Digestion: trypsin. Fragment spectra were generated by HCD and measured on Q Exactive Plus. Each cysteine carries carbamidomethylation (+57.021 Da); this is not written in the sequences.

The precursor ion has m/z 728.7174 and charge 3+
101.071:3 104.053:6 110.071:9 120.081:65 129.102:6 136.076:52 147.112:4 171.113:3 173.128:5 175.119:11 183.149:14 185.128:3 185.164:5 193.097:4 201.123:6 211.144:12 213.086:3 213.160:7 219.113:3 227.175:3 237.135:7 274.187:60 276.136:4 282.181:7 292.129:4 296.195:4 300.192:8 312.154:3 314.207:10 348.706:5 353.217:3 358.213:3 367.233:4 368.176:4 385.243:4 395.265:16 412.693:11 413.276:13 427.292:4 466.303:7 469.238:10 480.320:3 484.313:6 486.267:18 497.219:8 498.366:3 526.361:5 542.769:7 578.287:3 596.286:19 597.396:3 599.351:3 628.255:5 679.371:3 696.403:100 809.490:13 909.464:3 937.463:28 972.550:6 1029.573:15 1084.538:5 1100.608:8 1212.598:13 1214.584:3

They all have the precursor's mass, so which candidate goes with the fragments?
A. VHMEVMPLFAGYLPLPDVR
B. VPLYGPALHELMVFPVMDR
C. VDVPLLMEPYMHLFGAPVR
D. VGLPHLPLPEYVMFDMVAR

Answer: A, VHMEVMPLFAGYLPLPDVR. Matching b and y ions: 21 for A, 1 for B, 2 for C and 3 for D.

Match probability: 0.99
Fragment matches: 104.053 = Imm-M; 110.071 = Imm-H; 120.081 = Imm-F; 136.076 = Imm-Y; 175.119 = y_1; 183.149 = internal PL-CO; 211.144 = internal PL; 213.086 = internal PD; 219.113 = internal FA; 237.135 = b_2; 274.187 = y_2; 276.136 = internal FAG; 292.129 = internal AGY; 312.154 = internal PDV; 348.706 = y_6 2+; 358.213 = internal PLF; 368.176 = b_3; 412.693 = b_7 2+; 469.238 = b_8 2+; 486.267 = y_4; 497.219 = b_4; 542.769 = b_9 2+; 578.287 = b_10 2+; 596.286 = b_5; 599.351 = y_5; 679.371 = y_6-NH3; 696.403 = y_6; 809.490 = y_7; 909.464 = a_8; 937.463 = b_8; 972.550 = y_8; 1029.573 = y_9; 1084.538 = b_9; 1100.608 = y_10; 1212.598 = b_11